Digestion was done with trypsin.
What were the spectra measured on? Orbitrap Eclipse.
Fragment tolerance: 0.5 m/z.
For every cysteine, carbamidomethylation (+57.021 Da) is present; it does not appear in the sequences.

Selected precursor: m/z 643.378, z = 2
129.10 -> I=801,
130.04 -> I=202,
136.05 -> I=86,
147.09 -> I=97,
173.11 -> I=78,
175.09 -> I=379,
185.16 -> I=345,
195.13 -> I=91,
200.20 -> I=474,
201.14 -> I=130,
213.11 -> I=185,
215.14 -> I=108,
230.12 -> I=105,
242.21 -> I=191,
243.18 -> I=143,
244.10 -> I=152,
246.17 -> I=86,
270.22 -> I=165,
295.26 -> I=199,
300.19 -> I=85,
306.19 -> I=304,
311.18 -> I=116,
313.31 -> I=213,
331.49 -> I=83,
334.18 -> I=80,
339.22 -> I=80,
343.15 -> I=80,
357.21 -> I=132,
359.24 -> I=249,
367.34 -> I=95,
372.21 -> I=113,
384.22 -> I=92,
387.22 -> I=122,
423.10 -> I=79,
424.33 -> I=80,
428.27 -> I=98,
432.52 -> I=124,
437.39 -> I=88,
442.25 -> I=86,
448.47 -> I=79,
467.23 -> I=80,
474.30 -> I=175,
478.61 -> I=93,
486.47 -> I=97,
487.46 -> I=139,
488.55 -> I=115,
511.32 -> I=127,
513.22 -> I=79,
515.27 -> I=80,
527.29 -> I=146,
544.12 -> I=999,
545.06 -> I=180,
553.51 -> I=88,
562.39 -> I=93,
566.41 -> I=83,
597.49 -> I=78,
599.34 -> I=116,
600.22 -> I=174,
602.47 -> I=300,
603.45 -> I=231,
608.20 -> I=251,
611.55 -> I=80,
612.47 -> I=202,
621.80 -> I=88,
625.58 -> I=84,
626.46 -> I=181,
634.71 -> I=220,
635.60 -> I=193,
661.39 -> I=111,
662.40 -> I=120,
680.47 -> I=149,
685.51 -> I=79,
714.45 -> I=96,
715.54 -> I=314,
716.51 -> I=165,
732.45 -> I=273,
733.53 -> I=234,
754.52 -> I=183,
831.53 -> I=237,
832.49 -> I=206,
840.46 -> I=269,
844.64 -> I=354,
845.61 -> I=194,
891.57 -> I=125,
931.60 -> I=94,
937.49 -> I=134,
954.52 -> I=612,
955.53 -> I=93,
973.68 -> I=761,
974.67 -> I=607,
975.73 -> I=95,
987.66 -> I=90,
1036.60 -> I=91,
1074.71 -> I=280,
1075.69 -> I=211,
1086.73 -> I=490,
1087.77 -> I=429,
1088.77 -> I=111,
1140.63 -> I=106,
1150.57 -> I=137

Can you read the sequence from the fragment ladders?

The precursor ion (m/z 643.378, charge 2+) has a neutral mass of 1284.741 Da.

y-ion ladder, read starting at the C-terminus, from H2O plus a proton (19.018):
y1 175.09: +156.07 = R
y3 359.24: +184.15 = tentatively A + L/I, or P + S, order unknown
y4 474.30: +115.06 = D
y5 602.47: +128.17 = K/Q
y6 715.54: +113.07 = L/I
y7 844.64: +129.10 = E
y8 973.68: +129.04 = E
y9 1086.73: +113.05 = L/I
Final y -> MH+: 199.02 = tentatively A + K/Q, order unknown

b ladder as read from the N-terminus, with a proton (1.007) as the base:
b2 200.20: +199.19 = tentatively A + K/Q, order unknown
b3 313.31: +113.11 = L/I
b4 442.25: +128.94 = E

These singly charged ions give only part of the sequence: (199.19 Da)LEEL(K/Q)D(184.15 Da)R. Read L as L or I.

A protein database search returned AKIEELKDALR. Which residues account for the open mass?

199.19 Da is AK, whose residues add up to 199.132.
184.15 Da is AL, whose residues add up to 184.121.
Total: 1284.740 Da calculated, 1284.741 Da from the precursor.

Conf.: high
Fragment ions: 175.09 is y1, 359.24 is y3, 474.30 is y4, 602.47 is y5, 715.54 is y6, 844.64 is y7, 423.10 is y7^2, 973.68 is y8, 487.46 is y8^2, 1086.73 is y9, 544.12 is y9^2, 200.20 is b2, 313.31 is b3, 442.25 is b4, 295.26 is b3-18, 424.33 is b4-18, 634.71 is prec-18^2, 716.51 is y6 isotope, 845.61 is y7 isotope, 1087.77 is y9 isotope